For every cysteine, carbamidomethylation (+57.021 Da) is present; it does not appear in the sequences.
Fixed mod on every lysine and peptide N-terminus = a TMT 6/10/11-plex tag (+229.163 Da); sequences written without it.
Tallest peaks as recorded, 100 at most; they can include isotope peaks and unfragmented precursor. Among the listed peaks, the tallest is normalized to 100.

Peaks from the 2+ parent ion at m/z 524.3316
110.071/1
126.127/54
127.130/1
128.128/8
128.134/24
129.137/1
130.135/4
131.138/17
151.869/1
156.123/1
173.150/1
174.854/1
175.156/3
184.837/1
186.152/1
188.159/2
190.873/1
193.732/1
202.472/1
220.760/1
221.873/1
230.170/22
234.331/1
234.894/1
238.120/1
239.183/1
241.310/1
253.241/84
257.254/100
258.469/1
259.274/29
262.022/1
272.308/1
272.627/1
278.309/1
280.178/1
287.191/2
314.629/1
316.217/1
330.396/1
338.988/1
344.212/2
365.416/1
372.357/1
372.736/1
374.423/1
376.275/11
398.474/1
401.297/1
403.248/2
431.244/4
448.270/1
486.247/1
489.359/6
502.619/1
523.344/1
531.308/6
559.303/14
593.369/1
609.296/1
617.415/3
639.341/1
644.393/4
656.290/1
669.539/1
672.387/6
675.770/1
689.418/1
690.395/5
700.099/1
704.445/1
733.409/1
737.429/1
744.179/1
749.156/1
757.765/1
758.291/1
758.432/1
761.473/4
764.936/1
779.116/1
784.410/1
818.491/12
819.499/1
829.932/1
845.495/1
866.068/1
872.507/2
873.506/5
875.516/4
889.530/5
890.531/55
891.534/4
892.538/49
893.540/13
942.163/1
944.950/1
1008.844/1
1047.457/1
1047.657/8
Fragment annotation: y1 +K at 376.275, y2 +L at 489.359, y4 +AG at 617.415, y5 +S at 704.445, y6 +G at 761.473, b1 +G at 287.191, b2 +G at 344.212, b3 +S at 431.244, b5 +AG at 559.303, b6 +L at 672.387, a2 at 316.217, a3 at 403.248, a5 at 531.308, a6 at 644.393, precursor at 1047.657, intact tag at 230.170, tag reporter at 126.127, tag reporter at 127.130, tag reporter at 128.128, tag reporter at 128.134, tag reporter at 129.137, tag reporter at 130.135, tag reporter at 131.138
Possible identities:
#1 GGSAGLK (0.90)
Chemical formula: C40[13C]8H84N10[15N]2O13; Precursor mass error: -0.3 ppm; Source protein: Uncharacterized protein (AM593_00318, A0A3L5TX82); Residues: 98-104; Organism: Mytilus galloprovincialis; Observed mass: 1046.649 Da; Stretches of unproven order: A4-G5

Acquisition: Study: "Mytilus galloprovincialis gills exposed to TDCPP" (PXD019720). The biological source of the sample is Mytilus galloprovincialis. The sample: run type: fraction series; material: gills; mixed conditions: control, solvent control (acetone) and TDCPP 10 µg/L at 7 and 28 days; extract: high pH reversed-phase peptide fraction; fraction: fraction 5. Proteolytic enzyme: trypsin. Instrument: LTQ Orbitrap Elite.